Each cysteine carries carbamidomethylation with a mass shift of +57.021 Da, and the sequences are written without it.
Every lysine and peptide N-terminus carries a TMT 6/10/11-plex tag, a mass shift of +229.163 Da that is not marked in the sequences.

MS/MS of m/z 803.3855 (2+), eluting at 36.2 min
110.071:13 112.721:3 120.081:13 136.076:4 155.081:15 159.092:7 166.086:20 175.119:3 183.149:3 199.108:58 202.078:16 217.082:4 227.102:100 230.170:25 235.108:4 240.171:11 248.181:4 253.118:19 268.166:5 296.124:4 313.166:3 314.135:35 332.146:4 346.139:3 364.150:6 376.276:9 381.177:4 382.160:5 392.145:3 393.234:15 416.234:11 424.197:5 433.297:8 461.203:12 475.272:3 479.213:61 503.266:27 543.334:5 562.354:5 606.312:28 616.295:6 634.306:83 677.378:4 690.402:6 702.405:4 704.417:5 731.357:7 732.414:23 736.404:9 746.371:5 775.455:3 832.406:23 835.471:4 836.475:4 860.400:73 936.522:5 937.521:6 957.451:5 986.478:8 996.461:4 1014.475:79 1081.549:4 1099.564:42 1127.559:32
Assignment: GESMPEPGIPESF
Confidence in the match: 0.99
Modifications: only the fixed ones; Formula: C68[13C]4H109N14[15N]O24S; Intensity explained: 80%; Cleavages seen: 11 of 12; Measured neutral mass: 1604.756 Da; Termini: one end was not made by the enzyme
Matched peaks:
imm(F): 120.081
int(PG): 155.081
y1: 166.086
int(PE-CO): 199.108
int(ES): 217.082
int(PE): 227.102
intact tag: 230.170
y2-H2O: 235.108
y2: 253.118
int(PGI): 268.166
int(PES-H2O): 296.124
int(PES): 314.135
y3-H2O: 364.150
int(PEPG): 381.177
y3: 382.160
b2: 416.234
y4-H2O: 461.203
a3: 475.272
y4: 479.213
b3: 503.266
a4: 606.312
b4-H2O: 616.295
b4: 634.306
b5: 731.357
y7: 746.371
a6: 832.406
b6: 860.400
b7: 957.451
a8: 986.478
b8-H2O: 996.461
b8: 1014.475
a9: 1099.564
b9: 1127.559

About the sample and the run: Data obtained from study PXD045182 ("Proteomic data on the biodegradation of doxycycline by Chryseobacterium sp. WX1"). Sample species: Chryseobacterium sp. P567. Protease used: trypsin. These are HCD spectra acquired on Orbitrap Exploris 480.